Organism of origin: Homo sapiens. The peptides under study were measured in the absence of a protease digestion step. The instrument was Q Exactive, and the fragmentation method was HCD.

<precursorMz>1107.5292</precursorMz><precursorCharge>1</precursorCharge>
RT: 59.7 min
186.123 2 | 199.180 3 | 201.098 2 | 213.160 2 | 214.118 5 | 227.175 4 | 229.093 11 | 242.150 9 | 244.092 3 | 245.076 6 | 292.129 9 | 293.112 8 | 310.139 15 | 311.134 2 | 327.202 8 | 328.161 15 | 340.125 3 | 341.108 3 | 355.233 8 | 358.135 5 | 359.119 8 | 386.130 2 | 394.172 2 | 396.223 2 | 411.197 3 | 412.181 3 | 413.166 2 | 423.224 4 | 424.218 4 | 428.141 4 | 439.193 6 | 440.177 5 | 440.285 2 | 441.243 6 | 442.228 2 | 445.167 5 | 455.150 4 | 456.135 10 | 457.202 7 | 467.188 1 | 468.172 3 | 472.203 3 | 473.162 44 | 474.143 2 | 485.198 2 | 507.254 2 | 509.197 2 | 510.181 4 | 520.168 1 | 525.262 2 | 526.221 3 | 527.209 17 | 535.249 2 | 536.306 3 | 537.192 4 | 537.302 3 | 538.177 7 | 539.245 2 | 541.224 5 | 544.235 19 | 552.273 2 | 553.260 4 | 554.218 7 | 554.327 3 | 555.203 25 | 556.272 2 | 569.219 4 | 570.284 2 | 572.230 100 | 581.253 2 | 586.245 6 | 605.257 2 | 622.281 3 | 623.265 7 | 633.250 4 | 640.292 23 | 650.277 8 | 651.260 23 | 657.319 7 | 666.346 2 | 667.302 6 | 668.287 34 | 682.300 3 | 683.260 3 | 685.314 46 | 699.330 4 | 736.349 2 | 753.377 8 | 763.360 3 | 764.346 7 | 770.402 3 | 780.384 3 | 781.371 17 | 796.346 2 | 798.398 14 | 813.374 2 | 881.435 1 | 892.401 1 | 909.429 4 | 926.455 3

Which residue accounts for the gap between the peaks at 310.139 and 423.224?
The interval measures 113.085 and matches leucine or isoleucine (L/I), residue mass 113.084.

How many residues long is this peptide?
9 residues in total.

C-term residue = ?
Tyrosine (Y)

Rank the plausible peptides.
DENNVLIQY (secure, 99%)

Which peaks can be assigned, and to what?
y2 310.139 | y3 423.224 | y4 536.306 | b2 245.076 | b3 359.119 | b4 473.162 | b5 572.230 | b6 685.314 | b7 798.398 | b8 926.455 | y2-18 292.129 | b4-18 455.150 | b4-17 456.135 | b5-18 554.218 | b5-17 555.203 | b6-18 667.302 | b6-17 668.287 | b7-18 780.384 | b7-17 781.371 | b8-17 909.429 | a4 445.167 | a5 544.235 | a6 657.319 | a7 770.402 | int NV-28 186.123 | int LI-28 199.180 | int NN-28 201.098 | int VL 213.160 | int NV 214.118 | int LI 227.175 | int NN 229.093 | int IQ 242.150 | int EN 244.092 | int NVL 327.202 | int NNV 328.161 | int ENN-18 340.125 | int LIQ 355.233 | int ENN 358.135 | int NVLI 440.285 | int NNVL 441.243 | int ENNV 457.202

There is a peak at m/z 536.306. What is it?
At m/z 536.306: y4, corresponding to the last 4 residues (LIQY), charge 1+.

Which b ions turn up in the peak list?
b2, b3, b4, b5, b6, b7 and b8.

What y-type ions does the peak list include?
y2, y3 and y4.